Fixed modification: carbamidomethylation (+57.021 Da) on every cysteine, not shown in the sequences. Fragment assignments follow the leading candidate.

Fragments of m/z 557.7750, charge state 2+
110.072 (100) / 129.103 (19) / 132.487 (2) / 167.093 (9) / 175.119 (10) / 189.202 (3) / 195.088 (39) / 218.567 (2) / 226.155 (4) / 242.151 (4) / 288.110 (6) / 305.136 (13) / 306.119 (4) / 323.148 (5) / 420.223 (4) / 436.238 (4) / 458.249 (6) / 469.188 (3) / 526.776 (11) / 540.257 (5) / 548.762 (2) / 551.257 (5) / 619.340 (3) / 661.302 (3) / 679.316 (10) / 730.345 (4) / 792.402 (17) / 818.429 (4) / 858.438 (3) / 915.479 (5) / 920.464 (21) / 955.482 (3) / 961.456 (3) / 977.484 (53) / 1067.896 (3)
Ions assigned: y1 +R 175.119, y4 +SSA 420.223, y5 +M 551.257, y6 +Q 679.316, y7 +L 792.402, y8 +Q 920.464, y9 +G 977.484, b2 +HG 195.088, b3 +Q 323.148, b4 +L 436.238, y6-H2O 661.302, b3-H2O 305.136, b3-NH3 306.119, a2 167.093, prec-H2O^2+ 548.762, int QL 242.151, imm. H 110.072
Shortlist: {"HGQLQMSSAR": "confident"}
PTMs: none
Elemental formula: C44H75N17O15S
Measured neutral mass: 1113.535 Da
Residues whose order the peaks leave open: S7-A9

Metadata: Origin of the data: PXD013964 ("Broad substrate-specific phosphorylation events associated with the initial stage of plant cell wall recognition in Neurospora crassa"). The biological material was derived from Neurospora crassa. Cleaved with trypsin. Which instrument? Q Exactive.